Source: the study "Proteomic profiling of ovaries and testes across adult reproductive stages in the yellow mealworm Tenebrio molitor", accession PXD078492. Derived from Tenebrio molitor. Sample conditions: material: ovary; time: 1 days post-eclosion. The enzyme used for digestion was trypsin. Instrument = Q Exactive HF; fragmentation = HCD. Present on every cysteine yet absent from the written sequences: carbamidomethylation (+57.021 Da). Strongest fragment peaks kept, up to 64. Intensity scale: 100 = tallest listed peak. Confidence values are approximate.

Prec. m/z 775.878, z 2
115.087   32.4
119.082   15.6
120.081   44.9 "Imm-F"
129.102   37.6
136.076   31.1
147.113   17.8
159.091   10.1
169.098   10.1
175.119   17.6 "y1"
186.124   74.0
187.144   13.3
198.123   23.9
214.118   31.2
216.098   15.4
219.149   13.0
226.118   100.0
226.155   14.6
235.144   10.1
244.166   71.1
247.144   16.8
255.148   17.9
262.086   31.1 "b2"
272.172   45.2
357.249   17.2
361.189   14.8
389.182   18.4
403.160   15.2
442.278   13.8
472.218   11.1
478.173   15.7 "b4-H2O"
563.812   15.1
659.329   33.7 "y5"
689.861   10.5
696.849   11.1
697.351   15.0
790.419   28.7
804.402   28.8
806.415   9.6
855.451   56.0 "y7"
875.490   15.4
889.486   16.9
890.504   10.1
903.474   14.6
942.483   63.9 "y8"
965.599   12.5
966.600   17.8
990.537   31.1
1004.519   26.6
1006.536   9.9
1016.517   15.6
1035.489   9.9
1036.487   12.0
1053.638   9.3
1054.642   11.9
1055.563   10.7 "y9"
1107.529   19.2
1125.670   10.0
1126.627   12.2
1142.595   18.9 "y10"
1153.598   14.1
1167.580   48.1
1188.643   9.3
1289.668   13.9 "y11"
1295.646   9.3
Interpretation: TCFSISPVPVCQR
Reliability: 99%
Formula: C66H107N19O20S2 | Bonds covered: 7 of 12 | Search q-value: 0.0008 | Source protein: Vitellogenin (GEV33_007113, A0A8J6HJW5) | Protein positions: 3507-3519 | Protein's organism: Tenebrio molitor